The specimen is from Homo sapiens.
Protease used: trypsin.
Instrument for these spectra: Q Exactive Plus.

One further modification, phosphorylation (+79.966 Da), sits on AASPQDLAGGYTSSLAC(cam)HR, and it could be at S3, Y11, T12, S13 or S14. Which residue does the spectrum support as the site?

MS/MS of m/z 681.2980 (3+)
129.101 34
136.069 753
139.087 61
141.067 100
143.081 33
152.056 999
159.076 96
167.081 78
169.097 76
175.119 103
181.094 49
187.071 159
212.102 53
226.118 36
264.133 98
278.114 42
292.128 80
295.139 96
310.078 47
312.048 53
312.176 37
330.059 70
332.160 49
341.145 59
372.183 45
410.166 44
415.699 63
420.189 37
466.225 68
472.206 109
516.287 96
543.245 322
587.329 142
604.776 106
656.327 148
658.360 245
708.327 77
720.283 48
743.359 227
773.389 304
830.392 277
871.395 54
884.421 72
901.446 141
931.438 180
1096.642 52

Putting the modification on S3 matches b3 at 310.078 and y11^2 at 604.776; putting it on Y11 does not. Putting the modification on S3 matches y8^2 at 466.225, y11^2 at 604.776 and y8 at 931.438; putting it on T12 does not. For y11^2 at 604.776, y7 at 830.392 and y8 at 931.438, S3 gives a match and placement on S13 gives none. The site is S3: AAS(ph)PQDLAGGYTSSLAC(cam)HR.

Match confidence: secure
What each peak is:
| m/z | ion |
|---|---|
| 543.245 | y4 |
| 830.392 | y7 |
| 743.359 | y6 |
| 931.438 | y8 |
| 656.327 | y5 |
| 472.206 | y3 |
| 604.776 | y11^2 |
| 175.119 | y1 |
| 466.225 | y8^2 |
| 415.699 | y7^2 |
| 341.145 | PQD internal |
| 212.102 | b3-H3PO4 |
| 310.078 | b3 |
| 372.183 | y6^2 |
| 278.114 | GGY internal |
| 312.176 | y2 |
| 143.081 | b2 |